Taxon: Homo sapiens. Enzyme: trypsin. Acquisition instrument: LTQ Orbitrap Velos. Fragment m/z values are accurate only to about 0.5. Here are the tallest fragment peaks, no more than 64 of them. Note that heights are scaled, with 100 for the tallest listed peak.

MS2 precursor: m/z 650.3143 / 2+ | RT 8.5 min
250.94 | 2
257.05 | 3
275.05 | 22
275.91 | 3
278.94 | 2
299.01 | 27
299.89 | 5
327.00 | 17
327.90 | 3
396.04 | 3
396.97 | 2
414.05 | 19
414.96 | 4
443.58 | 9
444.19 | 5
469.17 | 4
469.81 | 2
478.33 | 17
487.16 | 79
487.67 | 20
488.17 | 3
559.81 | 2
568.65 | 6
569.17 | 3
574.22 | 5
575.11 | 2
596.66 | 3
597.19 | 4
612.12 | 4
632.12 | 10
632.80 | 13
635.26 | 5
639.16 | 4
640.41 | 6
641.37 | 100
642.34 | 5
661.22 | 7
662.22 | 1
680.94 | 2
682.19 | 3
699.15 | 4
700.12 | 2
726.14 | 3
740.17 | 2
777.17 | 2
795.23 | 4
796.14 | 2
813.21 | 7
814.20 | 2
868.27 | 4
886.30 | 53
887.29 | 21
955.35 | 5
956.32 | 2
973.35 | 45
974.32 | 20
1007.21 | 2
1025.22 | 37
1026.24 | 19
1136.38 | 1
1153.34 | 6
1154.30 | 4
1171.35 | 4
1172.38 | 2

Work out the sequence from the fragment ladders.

From precursor m/z 650.3143 and charge 2+, the neutral mass comes to 1298.614 Da.

y series, reading in from the C-terminus, initial value water plus a proton (19.018):
y2 275.05: +256.03 = possibly K/Q + K/Q
y4 487.16: +212.11 = a gap that fits D + P, or L/I + V (order open)
y5 574.22: +87.06 = S
y6 661.22: +87.00 = S
y8 886.30: +225.08 = a gap that fits K/Q + P (order open)
y9 973.35: +87.05 = S
Interval from the last y ion to the full peptide (MH+): 326.27 = possibly Y + Y

b ladder from the N-terminus, baseline proton = 1.007:
b2 327.00: +325.99 = possibly Y + Y
b3 414.05: +87.05 = S
b5 639.16: +225.11 = a gap that fits K/Q + P (order open)
b6 726.14: +86.98 = S
b7 813.21: +87.07 = S
b9 1025.22: +212.01 = a gap that fits D + P, or L/I + V (order open)
b10 1153.34: +128.12 = K/Q
MH+ less water exceeds the last b ion by 128.27, corresponding to K/Q

So far the sequence reads <325.99>S<225.11>SS<212.01>(K/Q)(K/Q), with masses in place of the unread parts.

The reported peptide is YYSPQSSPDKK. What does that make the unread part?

325.99: YY, 326.127 by calculation
225.11: PQ, 225.111 by calculation
212.01: PD, 212.080 by calculation
Its calculated mass is 1298.614 Da, and the precursor gives 1298.614.

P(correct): 99%
Assigned peaks:
- 257.05: y2-18
- 275.05: y2
- 299.01: a2
- 327.00: b2
- 396.04: b3-18
- 414.05: b3
- 414.96: b3+i
- 443.58: y8^2
- 469.17: y4-18
- 478.33: y9-18^2
- 487.16: y4
- 487.67: y9^2
- 574.22: y5
- 575.11: y5+i
- 639.16: b5
- 641.37: precursor-18^2
- 661.22: y6
- 662.22: y6+i
- 726.14: b6
- 795.23: b7-18
- 813.21: b7
- 814.20: b7+i
- 868.27: y8-18
- 886.30: y8
- 887.29: y8+i
- 955.35: y9-18
- 973.35: y9
- 974.32: y9+i
- 1007.21: b9-18
- 1025.22: b9
- 1026.24: b9+i
- 1153.34: b10
- 1154.30: b10+i